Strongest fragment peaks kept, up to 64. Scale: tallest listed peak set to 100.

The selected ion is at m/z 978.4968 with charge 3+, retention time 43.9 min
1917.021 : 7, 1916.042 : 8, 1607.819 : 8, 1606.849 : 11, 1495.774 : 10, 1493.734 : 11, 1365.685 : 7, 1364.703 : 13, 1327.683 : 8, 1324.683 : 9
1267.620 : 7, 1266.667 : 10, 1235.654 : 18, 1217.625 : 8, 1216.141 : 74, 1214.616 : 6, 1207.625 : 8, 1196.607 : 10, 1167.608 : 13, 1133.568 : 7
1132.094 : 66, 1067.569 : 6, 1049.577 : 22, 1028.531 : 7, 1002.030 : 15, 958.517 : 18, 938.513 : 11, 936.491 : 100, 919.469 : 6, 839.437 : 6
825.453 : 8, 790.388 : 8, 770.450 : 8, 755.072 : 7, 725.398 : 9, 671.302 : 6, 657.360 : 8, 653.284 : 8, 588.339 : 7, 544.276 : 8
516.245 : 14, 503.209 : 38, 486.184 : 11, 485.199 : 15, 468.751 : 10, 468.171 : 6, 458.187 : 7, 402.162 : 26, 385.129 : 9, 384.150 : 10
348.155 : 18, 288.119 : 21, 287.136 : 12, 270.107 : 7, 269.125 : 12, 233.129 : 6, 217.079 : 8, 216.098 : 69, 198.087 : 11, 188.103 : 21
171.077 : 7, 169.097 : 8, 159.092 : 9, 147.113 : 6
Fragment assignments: {"y1 +K": 147.113, "y5": 588.339, "y6 +H": 725.398, "y7 +N": 839.437, "y8 +P": 936.491, "y8^2": 468.751, "y9 +L": 1049.577, "y10 +W": 1235.654, "y11 +E": 1364.703, "y12 +E": 1493.734, "y13 +L": 1606.849, "y16 +PVL": 1916.042, "y16^2": 958.517, "y17^2 +S": 1002.030, "y19^2 +PY": 1132.094, "y20^2 +A": 1167.608, "y21^2 +P": 1216.141, "y22^2 +T": 1266.667, "b2 +NT": 216.098, "b3 +A": 287.136, "b4 +D": 402.162, "b5 +T": 503.209, "b7 +PA": 671.302, "y8-17": 919.469, "y21-17^2": 1207.625, "b2-18": 198.087, "b3-18": 269.125, "b3-17": 270.107, "b4-18": 384.150, "b4-17": 385.129, "b5-18": 485.199, "b5-17": 486.184, "b7-18": 653.284, "a2": 188.103, "internal PA": 169.097, "internal TAD": 288.119, "internal PYS": 348.155, "internal PAPYS": 516.245, "internal PYSPV": 544.276, "internal PYSPVL": 657.360, "imm. W": 159.092}
Putative peptide: NTADTPAPYSPVLLEEWLPNHQDVVK, firm
Modifications: none; Calculated mass: 2932.4607 Da; Mass error: +2.7 ppm; Backbone bonds with an ion: 18 of 25; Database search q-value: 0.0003; From protein: Pyruvate dehydrogenase (Acetyl-transferring) (Celly_1956, F0RD77); Position in protein: 292-317; Taxon: Cellulophaga lytica; Residues whose order the peaks leave open: N1-T2, P8-Y9, P11-L13, Q22-V25

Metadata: The study covers Cellulophaga lytica and Pseudosulfitobacter pseudonitzschiae. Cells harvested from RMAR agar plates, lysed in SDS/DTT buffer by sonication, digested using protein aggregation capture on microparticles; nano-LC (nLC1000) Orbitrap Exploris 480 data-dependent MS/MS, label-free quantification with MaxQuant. Conditions of this sample: material: cells from agar colonies; medium: RMAR agar (1.2% agar). Protease for the digest: trypsin. Fragmentation: HCD; instrument: Orbitrap Exploris 480.